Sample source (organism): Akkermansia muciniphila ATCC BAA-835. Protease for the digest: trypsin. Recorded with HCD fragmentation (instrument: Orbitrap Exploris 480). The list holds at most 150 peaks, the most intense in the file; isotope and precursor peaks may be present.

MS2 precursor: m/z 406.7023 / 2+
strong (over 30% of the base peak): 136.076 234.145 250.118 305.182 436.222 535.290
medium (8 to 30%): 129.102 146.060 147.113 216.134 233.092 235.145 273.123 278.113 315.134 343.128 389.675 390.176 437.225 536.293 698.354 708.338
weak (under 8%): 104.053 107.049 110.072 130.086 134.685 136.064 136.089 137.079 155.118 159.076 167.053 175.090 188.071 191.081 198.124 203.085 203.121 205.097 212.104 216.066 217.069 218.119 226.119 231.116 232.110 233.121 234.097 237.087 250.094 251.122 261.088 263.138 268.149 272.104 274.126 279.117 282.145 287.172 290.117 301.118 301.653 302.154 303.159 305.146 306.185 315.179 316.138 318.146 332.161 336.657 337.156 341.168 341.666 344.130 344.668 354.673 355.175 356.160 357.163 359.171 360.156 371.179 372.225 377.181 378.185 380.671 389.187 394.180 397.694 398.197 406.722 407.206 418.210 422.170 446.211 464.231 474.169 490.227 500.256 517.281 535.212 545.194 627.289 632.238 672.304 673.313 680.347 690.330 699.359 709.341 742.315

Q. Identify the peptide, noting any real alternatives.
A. NYVMASK 99%

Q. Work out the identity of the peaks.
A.
y4: 436.222
a2: 250.118
y5: 535.290
y3: 305.182
imm Y: 136.076
y2: 234.145
y4 isotope: 437.225
y1-H2O: 129.102
y6: 698.354
y1: 147.113
y5 isotope: 536.293
b2: 278.113
y2-H2O: 216.134
int(YV-CO): 235.145
int(VM): 231.116
y6-NH3++: 341.168
b3: 377.181
a2 isotope: 251.122
b2-NH3: 261.088
int(VM-CO): 203.121
int(VMA): 302.154
y1-NH3: 130.086
imm M: 104.053
y4-H2O: 418.210
y3 isotope: 306.185
int(YV): 263.138
y5-H2O: 517.281
y6 isotope: 699.359
int(MAS): 290.117
int(MA): 203.085
y3-H2O: 287.172
int(YVM): 394.180
int(VMAS): 389.187
imm Y isotope: 137.079
b3-NH3: 360.156
y5++: 268.149
int(MA-CO): 175.090
int(AS): 159.076
p-H2O++: 397.694
y6-NH3++ isotope: 341.666
int(VMA) isotope: 303.159
b3-H2O: 359.171
p-H2O++ isotope: 398.197
int(MAS-H2O): 272.104
b3 isotope: 378.185
y6-H2O: 680.347
b2 isotope: 279.117

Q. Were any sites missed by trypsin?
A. Missed sites: 0.

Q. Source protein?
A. Lipoprotein (Amuc_0700, B2UQ02), residues 130 to 136.